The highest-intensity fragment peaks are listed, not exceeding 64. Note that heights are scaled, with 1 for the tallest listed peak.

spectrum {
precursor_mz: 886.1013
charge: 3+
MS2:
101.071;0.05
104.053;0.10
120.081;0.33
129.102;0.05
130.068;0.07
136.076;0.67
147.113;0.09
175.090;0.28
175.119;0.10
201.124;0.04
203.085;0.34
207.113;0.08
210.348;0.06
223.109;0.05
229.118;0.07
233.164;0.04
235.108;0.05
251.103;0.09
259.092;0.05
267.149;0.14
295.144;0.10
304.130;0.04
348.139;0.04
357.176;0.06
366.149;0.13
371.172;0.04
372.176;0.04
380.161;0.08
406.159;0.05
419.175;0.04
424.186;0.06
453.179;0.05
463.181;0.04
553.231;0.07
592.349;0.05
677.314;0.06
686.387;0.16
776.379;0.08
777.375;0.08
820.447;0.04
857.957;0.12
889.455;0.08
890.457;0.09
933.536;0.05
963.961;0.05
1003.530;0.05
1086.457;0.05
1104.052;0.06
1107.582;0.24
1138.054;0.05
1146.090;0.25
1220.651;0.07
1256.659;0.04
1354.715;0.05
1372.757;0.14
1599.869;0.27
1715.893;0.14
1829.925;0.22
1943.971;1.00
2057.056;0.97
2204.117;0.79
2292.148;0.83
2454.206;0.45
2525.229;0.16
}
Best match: MAYSFLNDDIDVIERELEQTVR
Posterior probability: 0.99
PTMs: none
Molecular formula: C115H182N30O40S
Theoretical neutral mass: 2655.2850 Da
Backbone bonds with an ion: 11 of 21
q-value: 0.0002
Protein's organism: Bacillus subtilis
Measured neutral mass: 2655.282 Da
Order taken from the database: I10-D11, V12-V21
Fragment assignments:
1943.971 y16
2057.056 y17
2204.117 y18
136.076 imm. Y
2454.206 y20
203.085 b2
120.081 imm. F
175.090 a2
1599.869 y13
1146.090 y19²⁺
1829.925 y15
2525.229 y21
686.387 y11²⁺
366.149 b3
857.957 y14²⁺
104.053 imm. M
175.119 y1
251.103 internal YS
207.113 internal AY-CO
229.118 internal DI
223.109 internal YS-CO
453.179 b4
1354.715 y11-NH3
235.108 internal AY
963.961 y16-NH3²⁺
101.071 imm. Q
201.124 internal TV
372.176 internal ELE
348.139 b3-H2O

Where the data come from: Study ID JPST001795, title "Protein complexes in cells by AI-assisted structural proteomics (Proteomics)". Sample: Bacillus subtilis subsp. subtilis str. 168. Experimental condition: strain: 168. The protease here was trypsin. The peptides were measured on Q Exactive.